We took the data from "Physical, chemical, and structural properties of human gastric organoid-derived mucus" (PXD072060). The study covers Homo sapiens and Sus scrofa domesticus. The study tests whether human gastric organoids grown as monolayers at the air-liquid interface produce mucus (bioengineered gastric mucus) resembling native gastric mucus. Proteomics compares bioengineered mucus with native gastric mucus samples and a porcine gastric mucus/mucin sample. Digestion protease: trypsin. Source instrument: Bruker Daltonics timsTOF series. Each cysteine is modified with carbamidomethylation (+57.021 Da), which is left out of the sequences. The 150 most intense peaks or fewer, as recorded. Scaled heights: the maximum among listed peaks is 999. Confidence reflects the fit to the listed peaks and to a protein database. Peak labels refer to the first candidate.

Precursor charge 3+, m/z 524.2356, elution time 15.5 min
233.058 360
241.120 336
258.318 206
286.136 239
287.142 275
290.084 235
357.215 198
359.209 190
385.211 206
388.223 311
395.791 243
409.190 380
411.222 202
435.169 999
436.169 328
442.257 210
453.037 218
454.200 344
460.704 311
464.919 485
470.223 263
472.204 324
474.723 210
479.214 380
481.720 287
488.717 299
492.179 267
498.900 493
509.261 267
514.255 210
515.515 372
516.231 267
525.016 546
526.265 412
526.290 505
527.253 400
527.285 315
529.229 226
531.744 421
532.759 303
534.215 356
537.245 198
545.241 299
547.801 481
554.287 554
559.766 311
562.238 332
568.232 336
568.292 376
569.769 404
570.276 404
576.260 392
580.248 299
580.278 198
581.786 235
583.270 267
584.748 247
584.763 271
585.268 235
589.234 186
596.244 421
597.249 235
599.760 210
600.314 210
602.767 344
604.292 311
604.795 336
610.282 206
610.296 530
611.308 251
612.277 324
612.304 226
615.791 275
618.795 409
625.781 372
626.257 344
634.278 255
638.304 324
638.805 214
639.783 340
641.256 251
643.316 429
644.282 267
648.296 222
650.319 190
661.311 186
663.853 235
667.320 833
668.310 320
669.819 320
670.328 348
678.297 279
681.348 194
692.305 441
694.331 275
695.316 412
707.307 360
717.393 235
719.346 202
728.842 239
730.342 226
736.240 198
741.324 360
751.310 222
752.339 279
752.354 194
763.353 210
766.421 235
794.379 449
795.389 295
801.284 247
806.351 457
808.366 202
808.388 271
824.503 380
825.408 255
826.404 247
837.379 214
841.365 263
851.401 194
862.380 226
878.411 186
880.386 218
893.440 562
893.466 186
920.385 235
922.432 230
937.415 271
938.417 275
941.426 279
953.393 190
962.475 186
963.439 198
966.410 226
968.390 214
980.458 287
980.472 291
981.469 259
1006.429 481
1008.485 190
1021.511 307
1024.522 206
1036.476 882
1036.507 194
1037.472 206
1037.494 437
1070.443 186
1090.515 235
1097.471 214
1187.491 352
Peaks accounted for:
y5 435.17
y6 492.18
y10^2+ 472.20
y11^2+ 529.23
b3 286.14
b4 385.21
b5 514.26
b9 980.46
b12^2+ 604.29
b14^2+ 661.31
b15^2+ 741.32
y12-H2O^2+ 584.75
y13-H2O^2+ 634.28
b6-H2O 610.28
b9-H2O^2+ 481.72
b10-NH3^2+ 531.74
b11-H2O^2+ 559.77
a4 357.22
y5 isotope 436.17
b12^2+ isotope 604.80
b9 isotope 981.47
Top hit: GEVVENTHNVGAGGCA
ID confidence: 65%
Observed mass: 1569.685 Da